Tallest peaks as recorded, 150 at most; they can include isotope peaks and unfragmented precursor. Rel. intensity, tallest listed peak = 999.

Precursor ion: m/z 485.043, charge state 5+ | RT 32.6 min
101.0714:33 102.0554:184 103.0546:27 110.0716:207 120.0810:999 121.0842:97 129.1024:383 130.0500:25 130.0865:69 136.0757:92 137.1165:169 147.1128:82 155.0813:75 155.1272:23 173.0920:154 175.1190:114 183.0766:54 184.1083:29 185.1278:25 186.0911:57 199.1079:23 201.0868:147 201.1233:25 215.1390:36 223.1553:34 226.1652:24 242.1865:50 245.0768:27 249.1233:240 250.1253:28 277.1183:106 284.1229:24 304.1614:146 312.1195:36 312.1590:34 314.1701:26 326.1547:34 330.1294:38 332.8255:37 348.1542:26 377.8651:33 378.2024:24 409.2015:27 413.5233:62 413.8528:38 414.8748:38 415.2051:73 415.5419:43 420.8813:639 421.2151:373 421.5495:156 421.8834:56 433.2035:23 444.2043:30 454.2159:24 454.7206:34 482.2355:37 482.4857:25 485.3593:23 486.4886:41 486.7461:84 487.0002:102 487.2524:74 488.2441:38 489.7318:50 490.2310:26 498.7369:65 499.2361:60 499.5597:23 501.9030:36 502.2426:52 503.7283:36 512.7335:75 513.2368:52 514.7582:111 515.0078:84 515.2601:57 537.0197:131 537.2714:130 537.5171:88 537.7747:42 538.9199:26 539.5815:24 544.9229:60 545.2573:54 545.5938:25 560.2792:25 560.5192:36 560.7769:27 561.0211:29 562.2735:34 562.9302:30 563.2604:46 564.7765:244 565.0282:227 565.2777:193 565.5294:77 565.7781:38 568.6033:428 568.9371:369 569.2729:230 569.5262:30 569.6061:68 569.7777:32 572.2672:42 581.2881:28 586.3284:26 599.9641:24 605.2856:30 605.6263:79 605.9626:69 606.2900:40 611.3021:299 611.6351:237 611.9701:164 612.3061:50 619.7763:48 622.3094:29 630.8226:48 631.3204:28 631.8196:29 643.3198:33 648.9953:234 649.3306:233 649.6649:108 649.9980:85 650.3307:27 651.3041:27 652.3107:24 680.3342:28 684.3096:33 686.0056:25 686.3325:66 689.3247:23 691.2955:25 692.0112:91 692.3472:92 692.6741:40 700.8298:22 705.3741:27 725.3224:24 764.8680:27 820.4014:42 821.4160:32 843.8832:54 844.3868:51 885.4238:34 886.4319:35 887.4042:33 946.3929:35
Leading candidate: FEAELKAEQDERKREEEER [0.99]
Mods: none | Precursor neutral mass: 2420.179 Da
Fragment annotation: [(101.0714, "imm(Q)"), (102.0554, "imm(E)"), (120.0810, "imm(F)"), (121.0842, "imm(F) M+1"), (173.0920, "int. EA-CO"), (175.1190, "y1"), (183.0766, "int. EA-H2O"), (201.0868, "int. EA"), (242.1865, "int. LK"), (245.0768, "int. DE"), (249.1233, "a2"), (250.1253, "a2 M+1"), (277.1183, "b2"), (304.1614, "y2"), (312.1195, "int. EAE-H2O"), (314.1701, "int. AEL"), (330.1294, "int. EAE"), (348.1542, "b3"), (377.8651, "y8³⁺"), (378.2024, "y8³⁺ M+1"), (420.8813, "y9³⁺"), (421.2151, "y9³⁺ M+1"), (421.5495, "y9³⁺ M+2"), (421.8834, "y9³⁺ M+3"), (433.2035, "y3"), (488.2441, "y7²⁺"), (514.7582, "b9-H2O²⁺"), (515.2601, "b9-H2O²⁺ M+1"), (544.9229, "y12³⁺"), (545.2573, "y12³⁺ M+1"), (545.5938, "y12³⁺ M+2"), (568.6033, "y13³⁺"), (568.9371, "y13³⁺ M+1"), (569.2729, "y13³⁺ M+2"), (569.6061, "y13³⁺ M+3"), (572.2672, "b5-H2O"), (611.3021, "y14³⁺"), (611.6351, "y14³⁺ M+1"), (611.9701, "y14³⁺ M+2"), (612.3061, "y14³⁺ M+3"), (622.3094, "y9-NH3²⁺"), (630.8226, "y9²⁺"), (631.3204, "y9²⁺ M+1"), (631.8196, "y9²⁺ M+2"), (648.9953, "y15³⁺"), (649.3306, "y15³⁺ M+1"), (649.6649, "y15³⁺ M+2"), (649.9980, "y15³⁺ M+3"), (691.2955, "y5"), (692.0112, "y16³⁺"), (692.3472, "y16³⁺ M+1"), (843.8832, "y13-NH3²⁺"), (844.3868, "y13-NH3²⁺ M+1")]

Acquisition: This one is from Homo sapiens. Protease: trypsin. Tandem mass spectra were obtained by HCD.